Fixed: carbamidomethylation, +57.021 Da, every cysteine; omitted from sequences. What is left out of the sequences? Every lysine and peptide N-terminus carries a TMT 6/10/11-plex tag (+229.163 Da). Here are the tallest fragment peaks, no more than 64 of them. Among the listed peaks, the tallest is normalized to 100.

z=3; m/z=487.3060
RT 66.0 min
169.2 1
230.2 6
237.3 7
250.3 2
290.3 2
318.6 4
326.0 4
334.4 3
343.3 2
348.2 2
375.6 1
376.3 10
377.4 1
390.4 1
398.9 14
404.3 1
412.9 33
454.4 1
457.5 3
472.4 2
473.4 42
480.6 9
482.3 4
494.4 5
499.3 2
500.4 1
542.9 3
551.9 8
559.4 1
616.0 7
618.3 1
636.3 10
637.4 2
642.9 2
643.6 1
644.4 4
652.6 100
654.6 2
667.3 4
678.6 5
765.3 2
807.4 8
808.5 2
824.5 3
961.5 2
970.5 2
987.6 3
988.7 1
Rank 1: LRPVEYPK, 0.99
Modified residues: only the fixed ones | Molecular formula: C63[13C]8H116N14[15N]2O16 | Cleavages seen: 5 of 7 | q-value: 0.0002 | Protein match: Pyruvate:ferredoxin oxidoreductase (PAPYR_7937, A0ABQ8UEB4) | Precursor neutral mass: 1458.896 Da | Order not shown by the fragments: L1-R2, P3-V4
Ion assignments: 376.3 = y1 +K; 473.4 = y2 +P; 237.3 = y2^2; 636.3 = y3 +Y; 318.6 = y3^2; 765.3 = y4 +E; 250.3 = b2^2 +LR; 348.2 = b4^2 +PV; 824.5 = b5 +E; 412.9 = b5^2; 987.6 = b6 +Y; 494.4 = b6^2; 542.9 = b7^2 +P; 472.4 = y6-18^2; 482.3 = b2-17; 377.4 = y1 isotope; 637.4 = y3 isotope; 988.7 = b6 isotope

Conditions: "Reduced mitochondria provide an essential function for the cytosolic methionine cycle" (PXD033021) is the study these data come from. Sample organism: Paratrimastix pyriformis. Sample details: material: cells; tmt channels: differential centrifugation subcellular fractions (LOPIT). The proteins had been digested by trypsin. Recorded with CID fragmentation (instrument: Orbitrap Fusion). Expect fragment mass errors of up to 0.5 m/z.